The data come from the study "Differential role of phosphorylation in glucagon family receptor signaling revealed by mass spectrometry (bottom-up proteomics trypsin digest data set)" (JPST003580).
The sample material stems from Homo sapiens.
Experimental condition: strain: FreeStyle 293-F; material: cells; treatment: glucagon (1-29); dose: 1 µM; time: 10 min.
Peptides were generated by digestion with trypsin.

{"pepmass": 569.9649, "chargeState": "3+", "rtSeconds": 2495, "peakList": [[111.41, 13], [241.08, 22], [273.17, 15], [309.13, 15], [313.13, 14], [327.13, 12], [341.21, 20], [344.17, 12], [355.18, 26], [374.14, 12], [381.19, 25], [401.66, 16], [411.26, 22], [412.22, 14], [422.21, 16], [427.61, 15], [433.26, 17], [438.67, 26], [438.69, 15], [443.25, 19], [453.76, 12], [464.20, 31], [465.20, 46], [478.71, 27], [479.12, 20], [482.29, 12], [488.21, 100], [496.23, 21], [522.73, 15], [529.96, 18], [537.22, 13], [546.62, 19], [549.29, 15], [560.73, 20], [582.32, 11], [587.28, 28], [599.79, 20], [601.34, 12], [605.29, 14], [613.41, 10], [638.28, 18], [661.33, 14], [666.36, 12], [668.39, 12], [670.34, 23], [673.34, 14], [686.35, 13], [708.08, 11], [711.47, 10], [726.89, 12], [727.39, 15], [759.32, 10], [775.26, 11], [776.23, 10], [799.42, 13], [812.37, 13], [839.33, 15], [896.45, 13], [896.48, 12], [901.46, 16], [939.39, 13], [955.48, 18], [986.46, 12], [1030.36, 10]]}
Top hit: ASPLLSGSQHFDVPPR (tentative)
Observed mass: 1706.873 Da
Interpreted peaks: 482.29 b5 | 605.29 y11-17(2+) | 661.33 b13-18(2+) | 670.34 b13(2+) | 726.89 y13(2+) | 727.39 y13(2+) iso1